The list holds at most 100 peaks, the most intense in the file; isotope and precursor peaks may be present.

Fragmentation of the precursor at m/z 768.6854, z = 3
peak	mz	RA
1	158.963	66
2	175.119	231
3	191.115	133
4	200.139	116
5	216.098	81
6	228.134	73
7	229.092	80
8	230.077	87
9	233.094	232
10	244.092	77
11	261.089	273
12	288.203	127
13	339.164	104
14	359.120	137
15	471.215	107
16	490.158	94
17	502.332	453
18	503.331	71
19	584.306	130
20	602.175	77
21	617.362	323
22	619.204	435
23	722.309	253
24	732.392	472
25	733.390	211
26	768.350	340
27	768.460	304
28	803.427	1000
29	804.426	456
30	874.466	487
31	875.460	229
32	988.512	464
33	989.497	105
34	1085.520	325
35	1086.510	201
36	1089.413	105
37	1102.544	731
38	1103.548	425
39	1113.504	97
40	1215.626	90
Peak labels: y1 175.119; int. NI-CO 200.139; int. TN 216.098; int. NI 228.134; int. NN 229.092; int. DN 230.077; a2 233.094; int. NE 244.092; b2 261.089; y2 288.203; int. EDN 359.120; b4 490.158; y4 502.332; y4 iso1 503.331; int. PSATNI 584.306; b5-NH3 602.175; y5 617.362; b5 619.204; y6 732.392; y6 iso1 733.390; y7 803.427; y7 iso1 804.426; y8 874.466; y9 988.512; y10-NH3 1085.520; b10 1089.413; y10 1102.544; y10 iso1 1103.548; y11 1215.626
Match: MEDNEPSATNINNAADDTILR (99%)
Calculated mass: 2303.0336 Da; Matched intensity: 80%; Protein match: Tyrosine-protein phosphatase CDC14 (CDC14, Q00684); Position in protein: 500-520

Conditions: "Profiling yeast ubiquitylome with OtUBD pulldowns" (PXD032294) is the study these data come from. The biological material was derived from Saccharomyces cerevisiae. Experimental condition: material: whole cell lysate, affinity pulldown eluate; medium: YPD; time: mid-exponential phase. The proteins underwent trypsin digestion. Mass spectrometer used: Q Exactive.